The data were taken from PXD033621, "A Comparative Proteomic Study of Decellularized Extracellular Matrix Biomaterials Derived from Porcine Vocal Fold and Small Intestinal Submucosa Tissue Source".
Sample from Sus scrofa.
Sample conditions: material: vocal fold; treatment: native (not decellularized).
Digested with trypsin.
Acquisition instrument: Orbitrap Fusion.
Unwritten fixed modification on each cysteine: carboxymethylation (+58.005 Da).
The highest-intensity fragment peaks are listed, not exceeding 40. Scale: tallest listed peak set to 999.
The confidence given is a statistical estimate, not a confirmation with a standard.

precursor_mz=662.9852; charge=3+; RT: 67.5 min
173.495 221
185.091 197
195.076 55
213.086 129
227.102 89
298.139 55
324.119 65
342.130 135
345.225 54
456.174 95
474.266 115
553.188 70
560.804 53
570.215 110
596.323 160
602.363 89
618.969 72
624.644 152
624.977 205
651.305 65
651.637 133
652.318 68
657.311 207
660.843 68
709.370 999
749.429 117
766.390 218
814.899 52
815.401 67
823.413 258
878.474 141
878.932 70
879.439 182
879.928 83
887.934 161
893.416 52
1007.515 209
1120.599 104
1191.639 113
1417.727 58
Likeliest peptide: DPENNPEALEEFKEVAR
Confidence: 99%
Elemental formula: C85H131N23O32
Monoisotopic mass: 1985.9330 Da
Mass error: +0.4 ppm
Backbone bonds with an ion: 14 of 16
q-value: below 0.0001
Measured neutral mass: 1985.934 Da
Order taken from the database: V15-R17
Peak identities: 185.091 -> a2, 195.076 -> b2-H2O, 213.086 -> b2, 227.102 -> PE internal, 298.139 -> PEA internal, 324.119 -> b3-H2O, 342.130 -> b3, 345.225 -> y3, 456.174 -> b4, 474.266 -> y4, 553.188 -> b5-NH3, 560.804 -> y9²⁺, 570.215 -> b5, 596.323 -> y10²⁺, 602.363 -> y5, 624.644 -> y16³⁺, 624.977 -> y16³⁺ iso1, 657.311 -> precursor-NH3³⁺, 660.843 -> y11²⁺, 709.370 -> y12²⁺, 749.429 -> y6, 766.390 -> y13²⁺, 814.899 -> y14-NH3²⁺, 815.401 -> y14-NH3²⁺ iso1, 823.413 -> y14²⁺, 878.474 -> y7, 878.932 -> y15-H2O²⁺, 887.934 -> y15²⁺, 1007.515 -> y8, 1120.599 -> y9, 1191.639 -> y10, 1417.727 -> y12